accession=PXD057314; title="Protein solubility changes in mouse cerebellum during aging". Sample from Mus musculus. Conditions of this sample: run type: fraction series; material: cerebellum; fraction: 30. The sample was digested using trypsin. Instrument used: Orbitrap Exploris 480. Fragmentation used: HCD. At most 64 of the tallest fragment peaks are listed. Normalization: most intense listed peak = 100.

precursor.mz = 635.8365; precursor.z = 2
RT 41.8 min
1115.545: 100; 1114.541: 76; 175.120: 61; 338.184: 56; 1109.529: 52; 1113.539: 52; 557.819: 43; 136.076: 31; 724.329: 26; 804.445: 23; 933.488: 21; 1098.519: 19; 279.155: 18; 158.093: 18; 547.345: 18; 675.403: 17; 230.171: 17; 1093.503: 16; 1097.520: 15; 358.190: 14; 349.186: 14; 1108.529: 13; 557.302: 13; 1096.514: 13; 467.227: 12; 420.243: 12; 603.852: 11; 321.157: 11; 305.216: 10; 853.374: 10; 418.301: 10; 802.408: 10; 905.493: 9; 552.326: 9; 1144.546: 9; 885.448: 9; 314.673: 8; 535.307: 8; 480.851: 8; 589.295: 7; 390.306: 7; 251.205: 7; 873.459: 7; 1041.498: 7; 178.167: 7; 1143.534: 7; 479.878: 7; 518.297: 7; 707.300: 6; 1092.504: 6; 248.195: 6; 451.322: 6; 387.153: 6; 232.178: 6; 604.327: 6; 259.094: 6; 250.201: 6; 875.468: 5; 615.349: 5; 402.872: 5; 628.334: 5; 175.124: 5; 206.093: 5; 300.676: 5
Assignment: (+304.21)-LEQEEYR
ID confidence: firm, 99%
PTMs: a TMTpro tag on the N-terminus; Chemical formula: C49[13C]7H88N12[15N]2O19; Calculated monoisotopic mass: 1269.6526 Da; Bonds covered: 6 of 6; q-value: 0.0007; Measured neutral mass: 1269.658 Da
Fragment assignments:
1115.545: 100 ?; 1114.541: 76 ?; 175.120: 61 y1; 338.184: 56 y2; 1109.529: 52 ?; 1113.539: 52 ?; 557.819: 43 ?; 136.076: 31 imm. Y; 724.329: 26 y5; 804.445: 23 b4; 933.488: 21 b5; 1098.519: 19 ?; 279.155: 18 ?; 158.093: 18 y1-NH3; 547.345: 18 b2; 675.403: 17 b3; 230.171: 17 ?; 1093.503: 16 ?; 1097.520: 15 ?; 358.190: 14 ?; 349.186: 14 ?; 1108.529: 13 ?; 557.302: 13 ?; 1096.514: 13 ?; 467.227: 12 y3; 420.243: 12 ?; 603.852: 11 ?; 321.157: 11 y2-NH3; 305.216: 10 tag ion; 853.374: 10 y6; 418.301: 10 b1; 802.408: 10 ?; 905.493: 9 a5; 552.326: 9 ?; 1144.546: 9 ?; 885.448: 9 ?; 314.673: 8 ?; 535.307: 8 ?; 480.851: 8 ?; 589.295: 7 ?; 390.306: 7 a1; 251.205: 7 ?; 873.459: 7 ?; 1041.498: 7 ?; 178.167: 7 ?; 1143.534: 7 ?; 479.878: 7 ?; 518.297: 7 ?; 707.300: 6 y5-NH3; 1092.504: 6 ?; 248.195: 6 ?; 451.322: 6 ?; 387.153: 6 int(EQE); 232.178: 6 ?; 604.327: 6 ?; 259.094: 6 ?; 250.201: 6 ?; 875.468: 5 ?; 615.349: 5 ?; 402.872: 5 ?; 628.334: 5 ?; 175.124: 5 ?; 206.093: 5 ?; 300.676: 5 ?